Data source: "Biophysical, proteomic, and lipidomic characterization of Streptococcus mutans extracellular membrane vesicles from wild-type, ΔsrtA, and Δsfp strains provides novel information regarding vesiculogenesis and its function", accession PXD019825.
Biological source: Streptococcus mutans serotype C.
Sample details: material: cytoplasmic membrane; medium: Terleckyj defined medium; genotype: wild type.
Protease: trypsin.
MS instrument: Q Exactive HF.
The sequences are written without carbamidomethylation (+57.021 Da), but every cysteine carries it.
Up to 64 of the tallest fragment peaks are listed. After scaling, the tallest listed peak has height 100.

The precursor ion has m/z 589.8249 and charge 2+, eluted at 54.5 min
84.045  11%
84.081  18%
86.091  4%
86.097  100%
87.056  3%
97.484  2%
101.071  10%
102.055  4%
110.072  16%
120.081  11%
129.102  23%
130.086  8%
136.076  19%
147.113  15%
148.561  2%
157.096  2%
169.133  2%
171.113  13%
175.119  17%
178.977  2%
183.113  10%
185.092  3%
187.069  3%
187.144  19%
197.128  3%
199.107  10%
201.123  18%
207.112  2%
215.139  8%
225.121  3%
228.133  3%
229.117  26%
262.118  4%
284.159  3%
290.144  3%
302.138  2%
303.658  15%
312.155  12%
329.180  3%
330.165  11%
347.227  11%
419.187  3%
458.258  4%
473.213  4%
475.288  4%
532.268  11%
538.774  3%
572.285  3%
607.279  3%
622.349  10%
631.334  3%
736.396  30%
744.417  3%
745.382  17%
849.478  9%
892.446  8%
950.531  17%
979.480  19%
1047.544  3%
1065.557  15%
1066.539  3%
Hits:
  IDTINFQTVK | very high, 99%
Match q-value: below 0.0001
Residues the ladder does not order: T8-V9
Fragment ions: 147.113 (y(1) +K) | 347.227 (y(3) +TV) | 475.288 (y(4) +Q) | 622.349 (y(5) +F) | 736.396 (y(6) +N) | 849.478 (y(7) +I) | 950.531 (y(8) +T) | 1065.557 (y(9) +D) | 229.117 (b(2) +ID) | 330.165 (b(3) +T) | 129.102 (y(1)-H2O) | 130.086 (y(1)-NH3) | 458.258 (y(4)-NH3) | 1047.544 (y(9)-H2O) | 312.155 (b(3)-H2O) | 201.123 (a(2)) | 187.144 (internal-TI-CO) | 197.128 (internal-TI-H2O) | 215.139 (internal-TI) | 228.133 (internal-IN) | 262.118 (internal-NF) | 329.180 (internal-TIN) | 84.045 (Q-NH3 immonium) | 84.081 (K-NH3 immonium) | 86.097 (L/I immonium) | 87.056 (N immonium) | 101.071 (Q immonium) | 120.081 (F immonium)
Likely interfering peptide: TPSFNVIEDR (2+), giving 175.119 (y(1)) | 199.107 (b(2)) | 290.144 (y(2)) | 419.187 (y(3)) | 532.268 (y(4)) | 745.382 (y(6)) | 892.446 (y(7)) | 979.480 (y(8))